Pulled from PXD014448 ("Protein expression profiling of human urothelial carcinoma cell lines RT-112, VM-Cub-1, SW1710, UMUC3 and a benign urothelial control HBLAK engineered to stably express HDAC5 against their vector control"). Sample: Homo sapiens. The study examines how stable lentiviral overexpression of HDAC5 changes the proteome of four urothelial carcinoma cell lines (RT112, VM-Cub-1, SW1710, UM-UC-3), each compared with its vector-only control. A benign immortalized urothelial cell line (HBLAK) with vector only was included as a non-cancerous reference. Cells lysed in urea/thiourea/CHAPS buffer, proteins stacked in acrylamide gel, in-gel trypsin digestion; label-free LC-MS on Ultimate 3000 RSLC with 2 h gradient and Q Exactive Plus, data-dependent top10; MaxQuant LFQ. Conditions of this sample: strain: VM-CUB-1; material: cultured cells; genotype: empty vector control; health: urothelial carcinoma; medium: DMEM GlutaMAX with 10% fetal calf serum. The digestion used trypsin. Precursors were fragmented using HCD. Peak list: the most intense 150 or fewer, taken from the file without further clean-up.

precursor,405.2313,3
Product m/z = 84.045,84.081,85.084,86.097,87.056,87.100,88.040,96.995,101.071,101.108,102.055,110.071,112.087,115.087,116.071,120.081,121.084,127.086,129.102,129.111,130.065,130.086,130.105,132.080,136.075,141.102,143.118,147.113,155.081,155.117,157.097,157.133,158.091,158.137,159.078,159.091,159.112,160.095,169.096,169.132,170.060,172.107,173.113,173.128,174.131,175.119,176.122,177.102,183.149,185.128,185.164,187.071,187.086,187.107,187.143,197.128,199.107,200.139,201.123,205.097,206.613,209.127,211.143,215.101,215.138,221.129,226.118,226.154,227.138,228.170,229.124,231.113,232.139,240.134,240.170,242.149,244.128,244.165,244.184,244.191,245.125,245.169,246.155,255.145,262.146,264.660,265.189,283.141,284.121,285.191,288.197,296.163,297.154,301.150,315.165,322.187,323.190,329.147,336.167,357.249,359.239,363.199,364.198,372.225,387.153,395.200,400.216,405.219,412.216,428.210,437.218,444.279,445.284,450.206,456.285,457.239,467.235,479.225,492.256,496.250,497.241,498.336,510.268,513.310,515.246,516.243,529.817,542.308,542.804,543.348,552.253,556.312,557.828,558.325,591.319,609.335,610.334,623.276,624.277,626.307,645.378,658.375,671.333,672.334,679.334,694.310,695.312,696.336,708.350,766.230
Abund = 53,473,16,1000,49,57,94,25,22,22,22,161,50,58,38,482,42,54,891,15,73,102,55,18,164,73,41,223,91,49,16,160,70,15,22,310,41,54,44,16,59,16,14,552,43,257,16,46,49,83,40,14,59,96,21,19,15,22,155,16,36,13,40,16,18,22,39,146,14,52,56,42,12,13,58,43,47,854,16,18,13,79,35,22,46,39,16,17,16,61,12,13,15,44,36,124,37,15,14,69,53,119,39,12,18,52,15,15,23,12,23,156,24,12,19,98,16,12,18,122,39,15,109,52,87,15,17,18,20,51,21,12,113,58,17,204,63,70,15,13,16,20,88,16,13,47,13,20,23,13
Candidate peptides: {"[+57.0215]-VKGDVDVSLPK": "low", "VKGD[+57.0215]VDVSLPK": "very low"}
The doubt is over which residue is modified.
Assignments (best match):
- immonium L/I, 86.097
- a1, 129.102
- y2, 244.165
- immonium K-NH3, 84.081
- y1, 147.113
- y4, 444.279
- y2-H2O, 226.154
- y1-NH3, 130.086
- b4, 457.239
- immonium D, 88.040
- b6, 671.333
- y3, 357.249
- b2, 285.191
- immonium L/I isotope, 87.100
- b4++, 229.124
- y5, 543.348
- int KGD, 301.150
- y4 isotope, 445.284
- immonium K, 101.108
- y6, 658.375
- int GDVD, 387.153
- b1, 157.097
- immonium K-NH3 isotope, 85.084
- b6 isotope, 672.334
- int KGDV, 400.216
- b6++, 336.167
- y2-NH3, 227.138
- b5, 556.312